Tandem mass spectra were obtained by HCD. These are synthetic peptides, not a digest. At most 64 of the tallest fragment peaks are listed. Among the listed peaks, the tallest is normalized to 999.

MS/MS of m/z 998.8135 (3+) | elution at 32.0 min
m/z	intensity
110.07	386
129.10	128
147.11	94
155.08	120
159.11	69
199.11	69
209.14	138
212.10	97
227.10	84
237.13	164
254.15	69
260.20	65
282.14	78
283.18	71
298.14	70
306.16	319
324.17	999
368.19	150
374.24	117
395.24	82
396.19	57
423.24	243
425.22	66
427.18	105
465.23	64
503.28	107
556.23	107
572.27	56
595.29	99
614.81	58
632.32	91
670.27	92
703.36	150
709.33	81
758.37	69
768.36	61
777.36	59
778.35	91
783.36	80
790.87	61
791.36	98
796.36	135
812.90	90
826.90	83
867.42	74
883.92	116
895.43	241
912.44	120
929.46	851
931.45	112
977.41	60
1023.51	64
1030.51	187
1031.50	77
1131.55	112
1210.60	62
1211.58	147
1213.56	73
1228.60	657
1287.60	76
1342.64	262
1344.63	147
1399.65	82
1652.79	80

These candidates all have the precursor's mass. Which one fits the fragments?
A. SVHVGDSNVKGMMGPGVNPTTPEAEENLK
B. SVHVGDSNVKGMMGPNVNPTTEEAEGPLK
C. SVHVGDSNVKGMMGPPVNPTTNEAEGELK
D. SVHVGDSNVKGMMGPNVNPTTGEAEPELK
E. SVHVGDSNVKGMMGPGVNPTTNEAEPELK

A, that is, SVHVGDSNVKGMMGPGVNPTTPEAEENLK.

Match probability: 99%
Explained peaks: 147.11 [y1], 260.20 [y2], 374.24 [y3], 503.28 [y4], 632.32 [y5], 703.36 [y6], 929.46 [y8], 465.23 [y8^2], 1030.51 [y9], 1131.55 [y10], 1228.60 [y11], 614.81 [y11^2], 324.17 [b3], 423.24 [b4], 595.29 [b6], 298.14 [b6^2], 796.36 [b8], 895.43 [b9], 1023.51 [b10], 1211.58 [b12], 1342.64 [b13], 1399.65 [b14], 777.36 [b16^2], 1652.79 [b17], 826.90 [b17^2], 883.92 [b18^2], 129.10 [y1-H2O], 912.44 [y8-NH3], 1210.60 [y11-H2O], 306.16 [b3-H2O], 778.35 [b8-H2O], 768.36 [b16-H2O^2], 159.11 [a2], 395.24 [a4], 155.08 [int(GP)], 199.11 [int(PT)], 209.14 [int(VH-CO)], 212.10 [int(NP)], 227.10 [int(PE)], 237.13 [int(VH)], 254.15 [int(PGV)], 368.19 [int(PGVN)], 427.18 [int(PEAE)], 670.27 [int(PEAEEN)], 110.07 [Imm-H]